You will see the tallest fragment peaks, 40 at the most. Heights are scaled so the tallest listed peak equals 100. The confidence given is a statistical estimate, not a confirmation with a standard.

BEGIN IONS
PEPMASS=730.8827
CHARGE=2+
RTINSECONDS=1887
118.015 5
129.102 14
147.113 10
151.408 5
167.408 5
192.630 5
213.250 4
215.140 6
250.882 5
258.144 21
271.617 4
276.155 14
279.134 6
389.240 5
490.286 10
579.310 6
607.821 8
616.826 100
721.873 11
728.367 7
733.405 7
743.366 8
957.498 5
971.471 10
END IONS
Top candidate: LDLRDDKDTIEK
Posterior probability: 0.99
PTMs: none
Chemical formula: C61H105N17O24
Theoretical neutral mass: 1459.7518 Da
Intensity explained: 79%
Neutral mass: 1459.751 Da
Order not fixed by the main ion series: L1-D2, L3-D6, K7-D8
Annotation: 129.102 -> y(1)-H2O+, 147.113 -> y(1)+, 215.140 -> int(TI), 258.144 -> y(2)-H2O+, 276.155 -> y(2)+, 389.240 -> y(3)+, 490.286 -> y(4)+, 607.821 -> y(10)-H2O++, 616.826 -> y(10)++, 721.873 -> precursor-H2O++, 728.367 -> b(6)+, 733.405 -> y(6)+, 971.471 -> b(8)+

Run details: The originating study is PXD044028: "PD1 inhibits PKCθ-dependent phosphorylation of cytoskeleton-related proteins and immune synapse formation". Sample species: Homo sapiens. Conditions of this sample: material: primary CD4 T cells; extract: anti-PKCθ immunoprecipitation. Peptides were generated by digestion with trypsin.